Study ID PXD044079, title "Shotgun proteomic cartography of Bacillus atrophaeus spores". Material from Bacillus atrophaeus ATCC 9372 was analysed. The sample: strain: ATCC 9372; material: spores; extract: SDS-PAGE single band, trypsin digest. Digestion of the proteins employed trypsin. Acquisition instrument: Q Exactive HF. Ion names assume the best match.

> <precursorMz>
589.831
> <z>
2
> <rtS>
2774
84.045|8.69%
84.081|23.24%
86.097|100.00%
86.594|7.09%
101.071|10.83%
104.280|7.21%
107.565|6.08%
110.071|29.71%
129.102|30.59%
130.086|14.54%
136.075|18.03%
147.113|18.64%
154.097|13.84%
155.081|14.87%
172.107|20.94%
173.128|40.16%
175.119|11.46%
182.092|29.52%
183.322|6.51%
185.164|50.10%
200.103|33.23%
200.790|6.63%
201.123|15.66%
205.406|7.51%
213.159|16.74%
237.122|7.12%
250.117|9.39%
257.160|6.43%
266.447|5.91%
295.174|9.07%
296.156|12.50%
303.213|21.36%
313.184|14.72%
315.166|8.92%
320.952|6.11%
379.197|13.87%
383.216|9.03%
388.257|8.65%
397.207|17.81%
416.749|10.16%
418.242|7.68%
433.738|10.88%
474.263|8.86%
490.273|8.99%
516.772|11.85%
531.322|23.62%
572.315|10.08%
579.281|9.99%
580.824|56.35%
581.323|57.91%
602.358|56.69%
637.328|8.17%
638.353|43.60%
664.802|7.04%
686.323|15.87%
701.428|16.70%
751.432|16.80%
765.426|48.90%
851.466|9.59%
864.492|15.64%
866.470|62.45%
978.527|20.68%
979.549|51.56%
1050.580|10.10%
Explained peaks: 84.045 is Imm-Q-NH3 | 84.081 is Imm-K-NH3 | 86.097 is Imm-L/I | 101.071 is a1 | 129.102 is y1-H2O | 130.086 is y1-NH3 | 136.075 is Imm-Y | 147.113 is y1 | 172.107 is a2 | 182.092 is b2-H2O | 200.103 is b2 | 295.174 is b3-H2O | 296.156 is b3-NH3 | 303.213 is y2 | 313.184 is b3 | 383.216 is y6++ | 397.207 is b4-NH3 | 418.242 is y3 | 433.738 is y7++ | 490.273 is y8++ | 516.772 is b9++ | 531.322 is y4 | 580.824 is precursor-H2O++ | 581.323 is precursor-NH3++ | 602.358 is y5 | 765.426 is y6 | 866.470 is y7 | 979.549 is y8 | 1050.580 is y9
Putative peptide: QALTYALDRK (99%)
PTMs: none
Chemical formula: C52H87N15O16
Calculated mass: 1177.6455 Da
Organism: Bacillus atrophaeus
Neutral mass: 1177.647 Da
Residues whose order the peaks leave open: none